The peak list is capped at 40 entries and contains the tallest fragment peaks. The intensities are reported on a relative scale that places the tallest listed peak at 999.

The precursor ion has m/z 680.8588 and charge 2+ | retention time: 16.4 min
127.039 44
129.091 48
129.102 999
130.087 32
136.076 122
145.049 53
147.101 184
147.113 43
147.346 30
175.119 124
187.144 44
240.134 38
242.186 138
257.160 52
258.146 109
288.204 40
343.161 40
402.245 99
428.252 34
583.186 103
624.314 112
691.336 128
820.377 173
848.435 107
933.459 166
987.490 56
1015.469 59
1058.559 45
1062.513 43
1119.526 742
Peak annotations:
| m/z | ion |
|---|---|
| 175.119 | y1 |
| 402.245 | y3 |
| 691.336 | y6 |
| 820.377 | y7 |
| 933.459 | y8 |
| 1062.513 | y9 |
| 1119.526 | y10 |
| 624.314 | y11(2+) |
| 242.186 | b2 |
| 428.252 | b4 |
| 257.160 | y2-NH3 |
| 343.161 | DQV internal |
Candidate sequences:
#1 LKGELESSDQVR (prob. 99%)
Modified residues: none
Matched intensity: 46%
Backbone bonds with an ion: 8 of 11
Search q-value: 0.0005
Observed mass: 1359.703 Da

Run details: The sample was taken from Homo sapiens. Affinity purification of Flag-tagged OTUD5 from nuclear extracts of a stable Hep3B cell line to identify interacting proteins, in particular E3 ubiquitin ligases. Proteolysis was carried out with trypsin. MS instrument: Q Exactive HF | fragmentation: HCD.